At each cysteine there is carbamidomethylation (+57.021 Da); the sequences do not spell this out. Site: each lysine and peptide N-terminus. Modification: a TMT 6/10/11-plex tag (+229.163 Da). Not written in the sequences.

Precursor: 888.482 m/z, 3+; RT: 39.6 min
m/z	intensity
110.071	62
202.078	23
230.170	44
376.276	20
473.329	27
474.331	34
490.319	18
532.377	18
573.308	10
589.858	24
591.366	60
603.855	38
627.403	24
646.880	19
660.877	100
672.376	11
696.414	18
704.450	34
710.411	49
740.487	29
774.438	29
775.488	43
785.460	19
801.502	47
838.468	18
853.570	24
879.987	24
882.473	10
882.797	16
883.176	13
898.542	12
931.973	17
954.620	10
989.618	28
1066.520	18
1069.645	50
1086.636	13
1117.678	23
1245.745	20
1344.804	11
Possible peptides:
- N[Deamidated]IDVLINNAGN[Deamidated]AHGLDPLSAGK (prob. 35%)
- N[Deamidated]IDVLINN[Deamidated]AGNAHGLDPLSAGK (prob. 30%)
- N[Deamidated]IDVLIN[Deamidated]NAGNAHGLDPLSAGK (prob. 25%)
Localization is not certain.
Measured neutral mass: 2662.424 Da
Marked peaks for the leading candidate: Imm-H 110.071, cleaved tag 230.170, y1 376.276, b3 573.308, y4 591.366, b4 672.376, y5 704.450, b5 785.460, y6 801.502, prec-H2O^3 882.473, b6 898.542, b16^2 931.973, y9 1086.636

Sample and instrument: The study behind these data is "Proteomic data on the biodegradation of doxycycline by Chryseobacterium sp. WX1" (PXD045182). Sample origin: Chryseobacterium sp. P567. Experimental condition: strain: WX1; material: cells; time: 24 h; medium: doxycycline degradation medium. The protease here was trypsin. Data were collected with HCD fragmentation on Orbitrap Exploris 480.